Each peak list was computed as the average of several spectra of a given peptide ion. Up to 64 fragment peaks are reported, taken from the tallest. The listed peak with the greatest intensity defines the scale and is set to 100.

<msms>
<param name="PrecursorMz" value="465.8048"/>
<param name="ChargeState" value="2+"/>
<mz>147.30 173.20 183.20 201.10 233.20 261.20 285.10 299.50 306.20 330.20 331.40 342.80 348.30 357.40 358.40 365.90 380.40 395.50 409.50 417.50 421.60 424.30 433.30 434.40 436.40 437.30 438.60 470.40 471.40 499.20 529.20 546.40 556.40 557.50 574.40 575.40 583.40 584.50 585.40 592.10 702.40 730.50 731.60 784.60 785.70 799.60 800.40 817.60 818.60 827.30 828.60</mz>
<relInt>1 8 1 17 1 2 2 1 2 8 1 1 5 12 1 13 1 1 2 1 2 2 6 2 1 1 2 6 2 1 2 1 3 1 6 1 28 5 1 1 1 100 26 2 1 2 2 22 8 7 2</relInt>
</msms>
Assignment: ISFILPIK - high
PTMs: none
Formula: C47H79N9O10
Theoretical neutral mass: 929.5950 Da
Bonds covered: 6 of 7
Source protein: Probable 3-mercaptopyruvate sulfurtransferase (tum1, Q9USJ1)
Order taken from the database: P6-I7
Assigned peaks:
173.20  a2
201.10  b2
330.20  b3-H2O
348.30  b3
357.40  y3
358.40  y3 13C
365.90  y6(2+)
433.30  a4
470.40  y4
471.40  y4 13C
556.40  b5-H2O
574.40  b5
575.40  b5 13C
583.40  y5
584.50  y5 13C
730.50  y6
731.60  y6 13C
784.60  b7
785.70  b7 13C
799.60  y7-H2O
817.60  y7
818.60  y7 13C

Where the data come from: This sample is of Schizosaccharomyces pombe origin. Tandem mass spectra were obtained by CID. Fragments were measured at unit resolution, so match them within 0.5 m/z.